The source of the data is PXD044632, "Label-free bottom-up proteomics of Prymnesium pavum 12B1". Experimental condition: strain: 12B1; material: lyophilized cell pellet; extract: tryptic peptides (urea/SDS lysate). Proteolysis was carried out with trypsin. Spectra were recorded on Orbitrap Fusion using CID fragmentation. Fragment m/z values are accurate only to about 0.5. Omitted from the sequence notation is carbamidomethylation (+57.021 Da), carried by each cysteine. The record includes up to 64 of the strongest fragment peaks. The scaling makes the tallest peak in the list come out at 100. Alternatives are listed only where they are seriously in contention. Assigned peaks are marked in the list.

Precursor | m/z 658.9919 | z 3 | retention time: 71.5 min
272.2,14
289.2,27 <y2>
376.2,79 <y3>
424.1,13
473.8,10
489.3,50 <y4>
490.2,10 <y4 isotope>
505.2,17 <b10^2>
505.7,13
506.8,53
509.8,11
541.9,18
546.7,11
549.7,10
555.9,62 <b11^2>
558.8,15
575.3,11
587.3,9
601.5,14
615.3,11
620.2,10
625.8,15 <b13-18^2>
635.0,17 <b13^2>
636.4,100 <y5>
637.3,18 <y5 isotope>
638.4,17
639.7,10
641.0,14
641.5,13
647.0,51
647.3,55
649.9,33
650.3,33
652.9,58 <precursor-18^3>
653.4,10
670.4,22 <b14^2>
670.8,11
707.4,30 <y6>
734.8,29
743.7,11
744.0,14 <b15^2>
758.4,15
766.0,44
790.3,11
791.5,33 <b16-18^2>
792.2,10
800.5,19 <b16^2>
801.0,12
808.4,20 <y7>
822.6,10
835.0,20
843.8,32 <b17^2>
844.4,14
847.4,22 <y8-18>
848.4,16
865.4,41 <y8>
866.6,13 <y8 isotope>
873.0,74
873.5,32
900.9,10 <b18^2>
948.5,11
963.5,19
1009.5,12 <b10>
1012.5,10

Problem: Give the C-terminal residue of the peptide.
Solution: Arginine (R)

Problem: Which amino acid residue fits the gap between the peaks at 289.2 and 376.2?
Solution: Gap 87.0: serine (S), residue mass 87.0.

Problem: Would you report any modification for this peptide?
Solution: No, none to report.

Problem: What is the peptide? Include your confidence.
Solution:
1) MIHESVSGPATGTAFLSNR, 0.99

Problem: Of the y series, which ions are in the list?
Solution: y2, y3, y4, y5, y6, y7 and y8.

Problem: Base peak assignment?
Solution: At m/z 636.4: y5, corresponding to the last 5 residues (FLSNR), charge 1+.

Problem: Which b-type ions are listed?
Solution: b10, b11, b13, b14, b15, b16, b17 and b18.